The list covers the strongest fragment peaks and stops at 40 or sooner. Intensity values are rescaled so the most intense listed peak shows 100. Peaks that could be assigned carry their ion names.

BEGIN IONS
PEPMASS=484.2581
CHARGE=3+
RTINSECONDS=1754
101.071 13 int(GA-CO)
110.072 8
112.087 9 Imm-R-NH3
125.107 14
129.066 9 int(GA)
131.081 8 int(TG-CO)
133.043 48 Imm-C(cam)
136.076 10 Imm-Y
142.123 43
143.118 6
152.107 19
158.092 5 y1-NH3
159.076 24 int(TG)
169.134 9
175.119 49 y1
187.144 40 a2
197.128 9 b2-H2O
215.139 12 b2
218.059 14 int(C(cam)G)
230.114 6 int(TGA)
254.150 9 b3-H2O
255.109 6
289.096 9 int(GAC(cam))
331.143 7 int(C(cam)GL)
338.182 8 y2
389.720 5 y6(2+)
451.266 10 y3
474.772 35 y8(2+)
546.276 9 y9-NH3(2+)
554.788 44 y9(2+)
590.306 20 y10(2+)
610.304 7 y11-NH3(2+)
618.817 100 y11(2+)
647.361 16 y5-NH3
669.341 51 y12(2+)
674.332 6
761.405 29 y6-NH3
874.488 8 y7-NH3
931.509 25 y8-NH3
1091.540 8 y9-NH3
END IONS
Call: LTGAC(cam)GLNGRIYR (very high, 99%)
Modifications: carbamidomethylation on C5; Formula: C61H103N21O18S; Mass error: +1.0 ppm; Share of listed intensity explained: 86%; Bond coverage: 9 of 12; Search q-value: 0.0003; Source protein: Defensin alpha 4 (Np4, Q62714)

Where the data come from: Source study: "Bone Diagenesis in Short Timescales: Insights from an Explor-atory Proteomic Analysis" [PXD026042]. Species of origin: Rattus rattus. Recorded for this sample: material: limb bone; extract: acid-insoluble guanidine hydrochloride extract. The sample was digested using trypsin. Spectra were acquired on Q Exactive HF.